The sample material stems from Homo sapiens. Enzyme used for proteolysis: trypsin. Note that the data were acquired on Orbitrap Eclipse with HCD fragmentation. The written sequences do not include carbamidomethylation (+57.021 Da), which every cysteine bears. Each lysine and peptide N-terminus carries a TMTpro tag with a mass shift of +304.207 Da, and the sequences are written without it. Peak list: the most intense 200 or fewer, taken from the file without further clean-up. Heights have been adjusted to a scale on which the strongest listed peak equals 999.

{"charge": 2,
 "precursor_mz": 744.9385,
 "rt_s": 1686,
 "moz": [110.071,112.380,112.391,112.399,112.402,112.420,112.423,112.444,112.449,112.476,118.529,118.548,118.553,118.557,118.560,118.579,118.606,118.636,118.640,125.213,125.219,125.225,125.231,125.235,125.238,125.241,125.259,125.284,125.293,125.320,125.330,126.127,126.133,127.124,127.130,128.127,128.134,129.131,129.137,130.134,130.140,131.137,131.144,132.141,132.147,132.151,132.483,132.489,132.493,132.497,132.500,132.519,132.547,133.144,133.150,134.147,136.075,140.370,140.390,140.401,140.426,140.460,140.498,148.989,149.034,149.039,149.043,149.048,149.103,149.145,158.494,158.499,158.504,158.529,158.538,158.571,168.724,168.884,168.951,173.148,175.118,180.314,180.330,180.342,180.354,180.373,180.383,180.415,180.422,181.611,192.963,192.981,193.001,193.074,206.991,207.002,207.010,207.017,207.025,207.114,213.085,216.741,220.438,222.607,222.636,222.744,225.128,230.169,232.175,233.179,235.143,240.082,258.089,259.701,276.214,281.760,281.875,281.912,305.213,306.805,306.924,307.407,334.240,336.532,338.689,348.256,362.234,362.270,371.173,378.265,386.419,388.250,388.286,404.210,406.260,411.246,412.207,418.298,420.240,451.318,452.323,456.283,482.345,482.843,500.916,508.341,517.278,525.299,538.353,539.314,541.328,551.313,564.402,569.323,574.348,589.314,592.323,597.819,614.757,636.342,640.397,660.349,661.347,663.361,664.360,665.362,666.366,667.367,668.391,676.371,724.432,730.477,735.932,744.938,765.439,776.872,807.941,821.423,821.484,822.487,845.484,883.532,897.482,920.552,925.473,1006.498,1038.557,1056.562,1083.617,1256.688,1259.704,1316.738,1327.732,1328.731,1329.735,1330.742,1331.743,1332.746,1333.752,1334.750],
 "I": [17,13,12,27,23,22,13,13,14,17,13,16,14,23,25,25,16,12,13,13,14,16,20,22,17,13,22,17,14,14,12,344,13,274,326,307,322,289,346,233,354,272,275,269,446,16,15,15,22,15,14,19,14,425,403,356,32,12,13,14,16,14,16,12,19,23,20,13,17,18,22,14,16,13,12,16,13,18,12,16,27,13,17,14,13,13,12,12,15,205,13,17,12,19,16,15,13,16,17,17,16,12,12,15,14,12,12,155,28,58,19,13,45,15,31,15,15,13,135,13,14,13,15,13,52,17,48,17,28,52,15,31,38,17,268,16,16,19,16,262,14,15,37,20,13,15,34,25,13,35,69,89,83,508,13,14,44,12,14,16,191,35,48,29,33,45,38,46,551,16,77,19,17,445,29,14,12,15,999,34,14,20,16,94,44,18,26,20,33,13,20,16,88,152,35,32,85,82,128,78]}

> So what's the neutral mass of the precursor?
Neutral mass: 1487.862 Da; formula: (m/z − 1.00728) × 2.

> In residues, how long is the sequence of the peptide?
Residues: 7.

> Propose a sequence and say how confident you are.
TYVPCLK [99%]

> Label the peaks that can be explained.
y4 at 821.484 | b3 at 668.391 | b2 at 569.323 | reporter at 132.147 | precursor++ at 744.938 | reporter at 133.144 | reporter at 133.150 | reporter at 134.147 | reporter at 130.140 | reporter at 129.137 | reporter at 126.127 | reporter at 127.130 | reporter at 128.134 | reporter at 128.127 | reporter at 129.131 | reporter at 131.144 | reporter at 127.124 | reporter at 131.137 | reporter at 132.141 | b1 at 406.260 | y1 at 451.318 | reporter at 130.134 | a3 at 640.397 | whole tag at 305.213 | y5 at 920.552 | b2-H2O at 551.313 | y2 at 564.402 | y3 at 724.432 | a2 at 541.328 | a1 at 378.265 | int. PC at 258.089 | b5 at 925.473 | y4 13C at 822.487 | y6 at 1083.617 | immonium Y at 136.075 | b4 at 765.439 | int. PCL at 371.173 | b6 at 1038.557 | precursor-H2O++ at 735.932 | reporter at 132.151 | y4++ at 411.246 | a5 at 897.482 | y1 13C at 452.323 | reporter at 126.133

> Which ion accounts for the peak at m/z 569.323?
The identity of the m/z 569.323 peak is b2: the first 2 residues (TY), charge 1+.

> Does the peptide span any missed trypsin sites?
Missed sites: 0.

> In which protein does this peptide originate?
Large ribosomal subunit protein uL24m (MRPL24, Q96A35), residues 186 to 192.